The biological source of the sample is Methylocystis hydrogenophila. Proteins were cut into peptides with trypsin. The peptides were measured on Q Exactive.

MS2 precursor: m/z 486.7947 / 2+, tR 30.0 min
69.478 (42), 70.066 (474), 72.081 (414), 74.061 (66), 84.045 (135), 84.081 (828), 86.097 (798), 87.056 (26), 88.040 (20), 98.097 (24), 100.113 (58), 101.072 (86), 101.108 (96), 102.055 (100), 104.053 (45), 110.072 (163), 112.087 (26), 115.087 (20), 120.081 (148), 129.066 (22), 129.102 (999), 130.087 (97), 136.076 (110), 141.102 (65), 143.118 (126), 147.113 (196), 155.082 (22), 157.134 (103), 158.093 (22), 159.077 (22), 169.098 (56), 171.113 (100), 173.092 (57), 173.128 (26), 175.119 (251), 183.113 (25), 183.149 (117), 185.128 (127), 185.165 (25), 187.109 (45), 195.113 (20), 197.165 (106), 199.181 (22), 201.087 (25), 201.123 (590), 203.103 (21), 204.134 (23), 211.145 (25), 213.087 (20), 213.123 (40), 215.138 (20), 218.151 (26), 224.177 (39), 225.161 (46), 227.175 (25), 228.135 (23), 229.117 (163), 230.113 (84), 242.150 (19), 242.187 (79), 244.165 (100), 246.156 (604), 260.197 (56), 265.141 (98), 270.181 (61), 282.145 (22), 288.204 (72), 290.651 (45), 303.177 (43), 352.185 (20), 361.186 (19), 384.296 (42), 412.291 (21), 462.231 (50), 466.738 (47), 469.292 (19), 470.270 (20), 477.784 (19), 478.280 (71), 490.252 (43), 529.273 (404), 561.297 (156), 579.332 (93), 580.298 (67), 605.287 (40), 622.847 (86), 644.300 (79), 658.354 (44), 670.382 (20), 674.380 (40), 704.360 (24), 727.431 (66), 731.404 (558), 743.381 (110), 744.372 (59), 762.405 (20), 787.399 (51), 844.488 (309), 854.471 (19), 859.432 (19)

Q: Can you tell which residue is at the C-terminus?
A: Residue: arginine (R).

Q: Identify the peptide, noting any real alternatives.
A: KLGIVTDAR
Reliability: 99%

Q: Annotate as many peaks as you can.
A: [(72.081, "V immonium"), (74.061, "T immonium"), (84.081, "K-17 immonium"), (86.097, "L/I immonium"), (88.040, "D immonium"), (101.108, "a1"), (112.087, "R-17 immonium"), (158.093, "y1-17"), (175.119, "y1"), (224.177, "b2-18"), (225.161, "b2-17"), (242.187, "b2"), (246.156, "y2"), (270.181, "int GIV"), (361.186, "y3"), (384.296, "a4"), (412.291, "b4"), (462.231, "y4"), (477.784, "precursor-18^2+"), (478.280, "precursor-17^2+"), (561.297, "y5"), (674.380, "y6"), (727.431, "b7"), (731.404, "y7"), (844.488, "y8")]

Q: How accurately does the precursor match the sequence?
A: The error is -1.6 ppm relative to the theoretical m/z of 486.7955.

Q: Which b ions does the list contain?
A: b2, b4 and b7.

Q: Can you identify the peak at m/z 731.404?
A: The annotation at m/z 731.404 is y7, which stands for the last 7 residues (GIVTDAR), charge 1+.

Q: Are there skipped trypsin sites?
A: Uncut after K1; total 1.